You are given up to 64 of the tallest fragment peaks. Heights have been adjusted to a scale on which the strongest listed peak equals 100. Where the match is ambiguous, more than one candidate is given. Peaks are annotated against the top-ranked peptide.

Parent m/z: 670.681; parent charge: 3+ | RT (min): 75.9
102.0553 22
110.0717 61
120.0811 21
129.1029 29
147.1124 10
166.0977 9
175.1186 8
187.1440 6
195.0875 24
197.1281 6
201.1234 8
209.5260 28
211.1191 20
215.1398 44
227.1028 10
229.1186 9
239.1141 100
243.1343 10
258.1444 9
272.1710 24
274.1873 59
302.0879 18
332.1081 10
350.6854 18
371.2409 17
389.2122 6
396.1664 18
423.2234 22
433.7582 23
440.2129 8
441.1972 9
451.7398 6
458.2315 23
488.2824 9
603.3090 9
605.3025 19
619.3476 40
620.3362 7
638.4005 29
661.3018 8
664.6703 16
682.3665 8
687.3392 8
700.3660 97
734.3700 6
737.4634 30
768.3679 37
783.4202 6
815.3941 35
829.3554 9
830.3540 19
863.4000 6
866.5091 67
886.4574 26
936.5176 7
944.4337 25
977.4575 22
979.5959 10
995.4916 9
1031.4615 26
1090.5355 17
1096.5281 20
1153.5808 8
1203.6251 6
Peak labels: {"imm(E)": 102.0553, "imm(H)": 110.0717, "imm(F)": 120.0811, "y1-H2O": 129.1029, "y1": 147.1124, "a2": 211.1191, "b2": 239.1141, "y2-H2O": 258.1444, "y3": 423.2234, "int PEVD": 441.1972, "b8-H2O²⁺": 451.7398, "y5": 619.3476, "parent-H2O³⁺": 664.6703, "b12-H2O²⁺": 687.3392, "y6": 734.3700, "y15²⁺": 886.4574, "y8": 977.4575, "y9": 1090.5355, "y10": 1203.6251}
Peptide: HTPEVDKLLNEDPVFEK - 0.45; or HTPEVDKILNEDPVFEK - 0.45
Probably co-isolated: TIRPGLVELSEDPDVDVR (3+, m/z 670.69): y1 175.1186, b2 215.1398, y2 274.1873, b3 371.2409, y3 389.2122, y4 488.2824, y5 603.3090, b6 638.4005, y6 700.3660, b7 737.4634, b8 866.5091, y8 944.4337, b9 979.5959, y9 1031.4615

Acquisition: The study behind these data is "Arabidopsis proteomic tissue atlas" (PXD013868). The sample is from Arabidopsis thaliana. The sample was digested using trypsin. Fragment spectra were generated by HCD and measured on Q Exactive HF.